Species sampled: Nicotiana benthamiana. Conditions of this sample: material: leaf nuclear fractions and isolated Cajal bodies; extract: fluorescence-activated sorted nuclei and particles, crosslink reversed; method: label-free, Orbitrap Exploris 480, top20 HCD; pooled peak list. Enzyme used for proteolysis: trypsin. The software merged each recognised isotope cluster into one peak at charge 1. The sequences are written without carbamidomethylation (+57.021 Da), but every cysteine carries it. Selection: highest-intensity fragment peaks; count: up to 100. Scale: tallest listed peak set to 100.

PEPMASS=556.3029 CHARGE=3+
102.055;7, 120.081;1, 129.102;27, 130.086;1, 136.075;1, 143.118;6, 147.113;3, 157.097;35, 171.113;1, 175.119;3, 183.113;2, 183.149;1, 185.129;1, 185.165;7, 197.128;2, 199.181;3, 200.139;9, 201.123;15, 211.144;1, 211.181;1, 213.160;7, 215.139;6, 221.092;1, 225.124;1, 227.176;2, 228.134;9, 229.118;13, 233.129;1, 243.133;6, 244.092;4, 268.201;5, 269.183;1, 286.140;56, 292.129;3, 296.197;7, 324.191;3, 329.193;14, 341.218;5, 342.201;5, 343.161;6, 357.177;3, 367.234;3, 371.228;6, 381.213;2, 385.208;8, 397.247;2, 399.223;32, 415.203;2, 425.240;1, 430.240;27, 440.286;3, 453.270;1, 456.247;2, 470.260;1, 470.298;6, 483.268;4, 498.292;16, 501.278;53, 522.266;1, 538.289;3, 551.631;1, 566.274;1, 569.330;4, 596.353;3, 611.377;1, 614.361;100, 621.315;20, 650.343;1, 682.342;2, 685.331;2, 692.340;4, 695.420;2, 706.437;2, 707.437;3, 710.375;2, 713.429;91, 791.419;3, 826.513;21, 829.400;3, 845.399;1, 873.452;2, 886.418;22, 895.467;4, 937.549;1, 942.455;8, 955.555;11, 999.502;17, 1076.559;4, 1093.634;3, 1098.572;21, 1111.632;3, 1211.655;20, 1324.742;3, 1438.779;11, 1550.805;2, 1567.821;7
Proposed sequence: VENIIVIGHSACGGIK
Assignment confidence: probable, 95%
PTMs: only the fixed ones
Chemical formula: C72H123N21O22S
Precursor error: -0.2 ppm
Explained intensity: 22%
Order not fixed by the main ion series: S10-I15
Peak assignments:
y1-H2O	129.10
y9	886.42
y11	1098.57
y12	1211.66
y10	999.50
a2	201.12
b2	229.12
y14	1438.78
imm. E	102.06
y15	1567.82
b3	343.16
y7	692.34
b5	569.33
y1	147.11
y13	1324.74
y8	829.40
y8++	415.20
y15-NH3	1550.81
b4	456.25
y1-NH3	130.09